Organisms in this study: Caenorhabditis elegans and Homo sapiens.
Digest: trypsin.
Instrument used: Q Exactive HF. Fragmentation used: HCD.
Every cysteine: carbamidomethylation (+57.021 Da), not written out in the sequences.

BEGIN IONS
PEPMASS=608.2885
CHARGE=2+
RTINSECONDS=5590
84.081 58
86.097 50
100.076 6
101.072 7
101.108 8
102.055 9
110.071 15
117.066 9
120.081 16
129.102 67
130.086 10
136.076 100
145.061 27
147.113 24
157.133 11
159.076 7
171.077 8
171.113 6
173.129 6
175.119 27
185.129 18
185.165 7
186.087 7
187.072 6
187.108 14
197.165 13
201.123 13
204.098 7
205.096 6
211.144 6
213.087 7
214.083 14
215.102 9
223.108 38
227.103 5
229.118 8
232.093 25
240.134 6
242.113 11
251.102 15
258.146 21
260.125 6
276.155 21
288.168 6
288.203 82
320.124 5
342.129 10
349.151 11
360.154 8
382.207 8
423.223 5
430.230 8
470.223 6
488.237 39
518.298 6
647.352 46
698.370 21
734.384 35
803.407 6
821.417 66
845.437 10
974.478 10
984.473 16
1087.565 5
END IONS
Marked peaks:
mz,ion
175.119,y1+ +R
288.203,y2+ +L
647.352,y5+ +PFD
734.384,y6+ +S
821.417,y7+ +S
984.473,y8+ +Y
145.061,b2+ +SG
232.093,b3+ +S
803.407,y7-H2O+
214.083,b3-H2O+
117.066,a2+
204.098,a3+
201.123,int. DL-CO
223.108,int. SY-CO
229.118,int. DL
251.102,int. SY
360.154,int. PFD
86.097,immonium L/I
120.081,immonium F
136.076,immonium Y
What it could be:
* SGSYSSPFDLR	0.99
Modifications: none
Elemental formula: C53H78N14O19
Cleavages seen: 7 of 10
Source protein: Probable coatomer subunit gamma (copg-1, Q22498)
Position in protein: 563-573
Species: Caenorhabditis elegans
Precursor neutral mass: 1214.562 Da
Order not fixed by the main ion series: S1-G2, P7-D9
Probably co-isolated: KIEFPLPDEK (2+), giving y1+ 147.113, y2+ 276.155, y4+ 488.237, b4+ 518.298, y6+ 698.370, y7+ 845.437, y8+ 974.478, y9+ 1087.565